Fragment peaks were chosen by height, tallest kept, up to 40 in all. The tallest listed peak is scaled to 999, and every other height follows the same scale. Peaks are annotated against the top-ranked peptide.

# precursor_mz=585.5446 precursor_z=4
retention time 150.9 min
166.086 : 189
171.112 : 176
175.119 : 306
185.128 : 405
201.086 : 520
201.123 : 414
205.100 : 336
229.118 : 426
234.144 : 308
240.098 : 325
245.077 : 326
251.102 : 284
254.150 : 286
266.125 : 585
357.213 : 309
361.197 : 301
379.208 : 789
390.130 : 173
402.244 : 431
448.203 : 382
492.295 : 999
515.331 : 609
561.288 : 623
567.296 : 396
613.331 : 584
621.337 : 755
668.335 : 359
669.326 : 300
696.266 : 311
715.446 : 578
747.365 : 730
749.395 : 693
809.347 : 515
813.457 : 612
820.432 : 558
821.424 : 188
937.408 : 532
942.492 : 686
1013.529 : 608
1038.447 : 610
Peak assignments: 234.144 [y2], 613.331 [y5], 942.492 [y8], 1013.529 [y9], 266.125 [b2], 379.208 [b3], 492.295 [b4], 621.337 [b5], 749.395 [b6], 820.432 [b7], 361.197 [b3-H2O], 171.112 [AV internal], 201.086 [AE internal], 201.123 [TV internal], 229.118 [VE internal], 245.077 [ED internal]
Putative peptide: HQILEQAVEDYAETVHQ(deam)LSK
Confidence: 0.95
Close rivals: none close
Chemical formula: C102H159N27O36
Monoisotopic mass: 2338.1441 Da
Bond coverage: 10 of 19
Taxon: Mus musculus
Neutral mass: 2338.149 Da
Residues whose order the peaks leave open: H1-Q2, V8-Y11, E13-V15, H16-L18, S19-K20

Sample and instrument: Material from Mus musculus was analysed. Recorded for this sample: material: whole brain lysate immunoprecipitate; treatment: control IgG IP; extract: gel plug in-gel tryptic digest. Digestion protease: trypsin. Recorded on Q Exactive Plus.